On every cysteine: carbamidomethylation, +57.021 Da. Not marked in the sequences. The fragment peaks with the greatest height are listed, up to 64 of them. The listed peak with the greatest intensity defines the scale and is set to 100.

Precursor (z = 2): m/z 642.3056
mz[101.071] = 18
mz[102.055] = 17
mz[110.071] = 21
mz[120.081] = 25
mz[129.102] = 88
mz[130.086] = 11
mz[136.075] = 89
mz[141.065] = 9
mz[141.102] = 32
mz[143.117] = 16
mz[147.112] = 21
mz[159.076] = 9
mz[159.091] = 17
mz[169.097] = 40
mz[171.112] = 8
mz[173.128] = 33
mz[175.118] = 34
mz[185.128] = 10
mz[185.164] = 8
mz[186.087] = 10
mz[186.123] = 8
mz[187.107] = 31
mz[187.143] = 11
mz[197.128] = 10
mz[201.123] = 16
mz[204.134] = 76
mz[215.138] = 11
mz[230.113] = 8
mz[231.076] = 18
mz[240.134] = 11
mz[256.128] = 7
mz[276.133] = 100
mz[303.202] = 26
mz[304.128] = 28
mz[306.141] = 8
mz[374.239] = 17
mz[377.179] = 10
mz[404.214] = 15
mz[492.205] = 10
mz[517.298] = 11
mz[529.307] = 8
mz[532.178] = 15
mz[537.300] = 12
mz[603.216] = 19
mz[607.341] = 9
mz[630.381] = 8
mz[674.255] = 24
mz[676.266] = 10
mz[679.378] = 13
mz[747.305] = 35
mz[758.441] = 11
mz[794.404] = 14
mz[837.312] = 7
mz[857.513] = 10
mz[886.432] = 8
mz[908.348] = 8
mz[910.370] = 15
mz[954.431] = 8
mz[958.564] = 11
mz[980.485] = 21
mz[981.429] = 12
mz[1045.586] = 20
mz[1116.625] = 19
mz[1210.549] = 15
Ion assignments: immonium E = 102.06, immonium F = 120.08, a2 = 173.13, y1 = 175.12, b2 = 201.12, y8 = 954.43
Proposed sequence: SLESFNCVATR
Est. probability: 0.60
Alternative assignments: -
Apparently also in the isolation window: APASTVQILGAEK [z=2] - y1 = 147.11, b2 = 169.10, b3 = 240.13, y4 = 404.21, y5 = 517.30, y6 = 630.38, y7 = 758.44, y8 = 857.51, y10 = 1045.59, y11 = 1116.63

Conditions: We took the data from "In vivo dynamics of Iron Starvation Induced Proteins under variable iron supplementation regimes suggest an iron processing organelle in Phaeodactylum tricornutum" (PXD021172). The sample under study is from Phaeodactylum tricornutum. Experimental condition: material: cells. Peptides were produced with trypsin as the protease. The mass spectrometer was Q Exactive Plus.